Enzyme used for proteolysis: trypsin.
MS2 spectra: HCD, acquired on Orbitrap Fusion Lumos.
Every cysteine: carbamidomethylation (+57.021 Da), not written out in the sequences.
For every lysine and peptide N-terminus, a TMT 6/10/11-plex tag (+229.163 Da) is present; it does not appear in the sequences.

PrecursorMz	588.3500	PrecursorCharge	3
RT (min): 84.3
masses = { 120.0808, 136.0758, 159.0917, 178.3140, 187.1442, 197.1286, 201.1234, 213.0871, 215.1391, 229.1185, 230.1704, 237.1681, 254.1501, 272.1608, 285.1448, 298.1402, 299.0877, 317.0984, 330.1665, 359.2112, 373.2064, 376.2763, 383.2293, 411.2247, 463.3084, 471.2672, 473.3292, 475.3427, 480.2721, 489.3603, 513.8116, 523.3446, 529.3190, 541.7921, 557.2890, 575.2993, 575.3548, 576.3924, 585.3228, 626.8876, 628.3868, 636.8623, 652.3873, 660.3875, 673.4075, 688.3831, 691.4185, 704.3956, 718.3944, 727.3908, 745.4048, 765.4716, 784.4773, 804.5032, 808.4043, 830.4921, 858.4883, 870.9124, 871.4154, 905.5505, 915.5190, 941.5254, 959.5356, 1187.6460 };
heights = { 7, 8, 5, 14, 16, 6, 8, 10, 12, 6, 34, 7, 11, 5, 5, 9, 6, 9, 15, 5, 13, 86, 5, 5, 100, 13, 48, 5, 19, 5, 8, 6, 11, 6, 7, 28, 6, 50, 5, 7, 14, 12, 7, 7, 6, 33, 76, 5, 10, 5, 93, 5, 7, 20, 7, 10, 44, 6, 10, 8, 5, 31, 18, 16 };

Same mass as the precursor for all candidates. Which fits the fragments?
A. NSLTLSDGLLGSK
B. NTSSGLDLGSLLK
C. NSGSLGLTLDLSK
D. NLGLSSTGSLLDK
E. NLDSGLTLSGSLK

C: NSGSLGLTLDLSK. Per candidate, the matched b and y ions number 2 for A, 2 for B, 12 for C, 3 for D and 4 for E.

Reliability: secure
Matched peaks: internal LT-CO (187.1442); internal LT-H2O (197.1286); internal SL (201.1234); internal LT (215.1391); internal LD (229.1185); whole tag (230.1704); internal GLT-H2O (254.1501); internal GLT (272.1608); internal TLD (330.1665); y1 (376.2763); y2 (463.3084); b4-H2O (557.2890); b4 (575.2993); y3 (576.3924); a5 (660.3875); y4-H2O (673.4075); b5 (688.3831); y4 (691.4185); b6-H2O (727.3908); b6 (745.4048); y5 (804.5032); a7 (830.4921); b7 (858.4883); y6 (905.5505); b8-H2O (941.5254); b8 (959.5356); b10 (1187.6460)